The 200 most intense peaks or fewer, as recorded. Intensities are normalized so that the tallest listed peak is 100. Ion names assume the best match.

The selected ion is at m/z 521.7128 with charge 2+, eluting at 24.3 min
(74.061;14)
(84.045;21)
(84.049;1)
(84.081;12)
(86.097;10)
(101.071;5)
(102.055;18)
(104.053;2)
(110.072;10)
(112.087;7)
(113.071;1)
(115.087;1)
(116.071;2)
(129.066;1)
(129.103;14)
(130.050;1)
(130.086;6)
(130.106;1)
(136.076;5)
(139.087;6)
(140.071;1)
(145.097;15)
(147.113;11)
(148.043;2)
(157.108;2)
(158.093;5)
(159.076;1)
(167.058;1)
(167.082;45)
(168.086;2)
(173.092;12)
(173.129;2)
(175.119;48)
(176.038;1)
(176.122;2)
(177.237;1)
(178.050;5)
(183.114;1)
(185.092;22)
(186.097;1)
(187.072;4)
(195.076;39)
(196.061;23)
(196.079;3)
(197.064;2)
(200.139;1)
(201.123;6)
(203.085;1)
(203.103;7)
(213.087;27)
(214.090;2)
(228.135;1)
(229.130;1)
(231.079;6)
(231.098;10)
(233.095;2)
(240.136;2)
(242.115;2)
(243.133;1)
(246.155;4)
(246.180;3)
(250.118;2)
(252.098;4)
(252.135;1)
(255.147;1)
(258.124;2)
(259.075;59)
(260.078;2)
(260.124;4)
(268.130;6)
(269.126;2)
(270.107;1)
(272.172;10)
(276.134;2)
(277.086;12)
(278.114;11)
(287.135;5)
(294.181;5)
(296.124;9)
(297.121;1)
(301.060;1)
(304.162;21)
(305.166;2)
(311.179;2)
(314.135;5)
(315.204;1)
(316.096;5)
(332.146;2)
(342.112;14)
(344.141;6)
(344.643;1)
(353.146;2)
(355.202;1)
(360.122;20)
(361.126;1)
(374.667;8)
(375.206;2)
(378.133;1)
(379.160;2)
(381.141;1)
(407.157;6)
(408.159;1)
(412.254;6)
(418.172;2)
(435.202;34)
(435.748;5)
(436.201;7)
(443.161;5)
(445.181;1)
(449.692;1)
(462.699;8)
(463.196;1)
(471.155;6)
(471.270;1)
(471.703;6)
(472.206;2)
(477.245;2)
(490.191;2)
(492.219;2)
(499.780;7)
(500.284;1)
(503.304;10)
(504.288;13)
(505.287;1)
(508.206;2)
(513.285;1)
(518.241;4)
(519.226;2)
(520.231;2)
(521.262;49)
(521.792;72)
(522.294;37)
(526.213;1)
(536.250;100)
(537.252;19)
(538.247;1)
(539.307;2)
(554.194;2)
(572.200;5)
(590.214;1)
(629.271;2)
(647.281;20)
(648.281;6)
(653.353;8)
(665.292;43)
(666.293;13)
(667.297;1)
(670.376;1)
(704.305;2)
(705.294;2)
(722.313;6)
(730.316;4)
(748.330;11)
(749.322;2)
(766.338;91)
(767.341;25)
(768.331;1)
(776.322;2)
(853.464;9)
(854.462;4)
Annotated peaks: 175.119 [y1 +R], 304.162 [y2 +E], 435.202 [y3 +M], 536.250 [y4 +T], 665.292 [y5 +E], 766.338 [y6 +T], 277.086 [b2 +EM(ox)], 378.133 [b3 +T], 157.108 [y1-H2O], 158.093 [y1-NH3], 287.135 [y2-NH3], 418.172 [y3-NH3], 518.241 [y4-H2O], 519.226 [y4-NH3], 647.281 [y5-H2O], 748.330 [y6-H2O], 374.667 [y6-H2O^2], 213.087 [b2-CH4SO], 259.075 [b2-H2O], 314.135 [b3-CH4SO], 360.122 [b3-H2O], 590.214 [b5-H2O], 102.055 [a1], 203.103 [int. TE-CO], 231.098 [int. TE], 233.095 [int. TM], 332.146 [int. TET], 74.061 [T immonium], 84.045 [E-H2O immonium], 104.053 [M immonium], 112.087 [R-NH3 immonium], 176.122 [y1 M+1], 214.090 [b2-CH4SO M+1], 260.078 [b2-H2O M+1], 305.166 [y2 M+1], 361.126 [b3-H2O M+1], 436.201 [y3 M+1], 537.252 [y4 M+1], 648.281 [y5-H2O M+1], 666.293 [y5 M+1], 667.297 [y5 M+2], 767.341 [y6 M+1]
Leading candidate: EM(ox)TETMER [0.99]
Elemental formula: C39H67N11O18S2; Precursor error: +0.3 ppm; Matched intensity: 49%; Protein's organism: Mus musculus; Order not shown by the fragments: E1-M2

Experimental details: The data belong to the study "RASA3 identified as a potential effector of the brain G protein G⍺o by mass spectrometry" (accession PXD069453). The sample material stems from Mus musculus. Digestion of the proteins employed trypsin. Recorded on Q Exactive Plus.